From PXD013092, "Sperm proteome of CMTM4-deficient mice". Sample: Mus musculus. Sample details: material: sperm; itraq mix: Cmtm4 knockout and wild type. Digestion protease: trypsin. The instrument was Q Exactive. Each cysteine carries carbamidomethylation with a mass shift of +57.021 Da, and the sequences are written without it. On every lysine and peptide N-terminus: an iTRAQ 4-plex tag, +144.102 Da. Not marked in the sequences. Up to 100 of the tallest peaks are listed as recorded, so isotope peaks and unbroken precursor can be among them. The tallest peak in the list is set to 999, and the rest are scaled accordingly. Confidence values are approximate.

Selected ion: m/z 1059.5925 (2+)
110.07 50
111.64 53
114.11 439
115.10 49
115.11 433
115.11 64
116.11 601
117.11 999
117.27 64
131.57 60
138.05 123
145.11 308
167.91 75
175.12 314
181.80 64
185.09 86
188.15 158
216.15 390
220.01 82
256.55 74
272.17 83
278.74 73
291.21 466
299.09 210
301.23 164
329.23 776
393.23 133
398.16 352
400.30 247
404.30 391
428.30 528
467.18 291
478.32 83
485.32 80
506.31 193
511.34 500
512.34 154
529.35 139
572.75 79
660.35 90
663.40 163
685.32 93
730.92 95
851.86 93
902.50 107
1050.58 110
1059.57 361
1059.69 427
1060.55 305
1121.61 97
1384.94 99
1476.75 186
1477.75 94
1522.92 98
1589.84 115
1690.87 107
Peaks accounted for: y1 +R 175.12; y8 902.50; y14 1476.75; y15 +L 1589.84; y16 +T 1690.87; b1 +A 216.15; b2 +L 329.23; b3 +V 428.30; b4 +T 529.35; b4-H2O 511.34; a1 188.15; a2 301.23; a3 400.30; parent-H2O(2+) 1050.58; tag ion 145.11; reporter ion 114.11; reporter ion 115.10; reporter ion 115.11; reporter ion 115.11; reporter ion 116.11; reporter ion 117.11; b4-H2O 13C 512.34; y14 13C 1477.75
Best match: ALVTLGNNAAFSTNQAIIR
Conf.: 0.90
Mods: only the fixed ones
Chemical formula: C90[13C]3H156N27[15N]O28
Monoisotopic mass: 2117.1715 Da
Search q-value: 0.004
Protein match: Armadillo repeat-containing protein 10 (Armc10, Q9D0L7)
Organism: Mus musculus
Stretches of unproven order: G6-F11, S12-I18